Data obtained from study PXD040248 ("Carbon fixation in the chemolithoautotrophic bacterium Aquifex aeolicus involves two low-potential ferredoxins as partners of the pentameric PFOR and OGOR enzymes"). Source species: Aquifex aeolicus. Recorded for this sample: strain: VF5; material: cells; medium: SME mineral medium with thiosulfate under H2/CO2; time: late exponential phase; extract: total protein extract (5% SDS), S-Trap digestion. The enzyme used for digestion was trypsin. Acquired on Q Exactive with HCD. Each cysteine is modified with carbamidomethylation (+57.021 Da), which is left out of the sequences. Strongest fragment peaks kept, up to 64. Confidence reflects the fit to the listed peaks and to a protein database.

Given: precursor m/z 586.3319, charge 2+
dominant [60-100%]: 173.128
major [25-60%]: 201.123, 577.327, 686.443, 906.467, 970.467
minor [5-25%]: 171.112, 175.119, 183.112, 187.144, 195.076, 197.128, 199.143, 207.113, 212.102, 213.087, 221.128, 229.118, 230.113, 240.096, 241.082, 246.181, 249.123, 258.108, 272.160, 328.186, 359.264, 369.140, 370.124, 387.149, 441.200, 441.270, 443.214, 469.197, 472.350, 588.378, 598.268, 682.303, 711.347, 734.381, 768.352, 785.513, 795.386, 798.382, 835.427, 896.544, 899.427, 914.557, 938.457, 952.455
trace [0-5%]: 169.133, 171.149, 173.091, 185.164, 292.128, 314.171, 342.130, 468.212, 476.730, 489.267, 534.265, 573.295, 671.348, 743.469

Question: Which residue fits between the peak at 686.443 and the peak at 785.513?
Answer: The separation is 99.070, consistent with valine (V) at residue mass 99.068.

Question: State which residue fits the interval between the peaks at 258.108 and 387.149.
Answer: Spacing 129.041 -> glutamate (E), residue mass 129.043.

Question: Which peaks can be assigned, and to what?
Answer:
m/z 246.181: y(2)
m/z 359.264: y(3)
m/z 472.350: y(4)
m/z 686.443: y(6)
m/z 785.513: y(7)
m/z 914.557: y(8)
m/z 258.108: b(2)
m/z 387.149: b(3)
m/z 896.544: y(8)-H2O
m/z 240.096: b(2)-H2O
m/z 241.082: b(2)-NH3
m/z 369.140: b(3)-H2O
m/z 370.124: b(3)-NH3
m/z 468.212: b(4)-H2O
m/z 469.197: b(4)-NH3
m/z 682.303: b(6)-H2O
m/z 795.386: b(7)-H2O
m/z 230.113: a(2)
m/z 577.327: precursor-H2O(2+)
m/z 314.171: internal VVD
m/z 328.186: internal EVV
m/z 441.270: internal VDII
m/z 443.214: internal EVVD

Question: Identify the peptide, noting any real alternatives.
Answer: QEEVVDIIVK
Confidence in the match: 99%
Probable co-eluting peptide: TVATSIEM[Oxidation]FR, 2+, precursor 585.79. Ions: y(1) 175.119, b(2) 201.123, b(3) 272.160, y(4) 598.268, y(5) 711.347, y(6) 798.382, y(7) 899.427, y(8) 970.467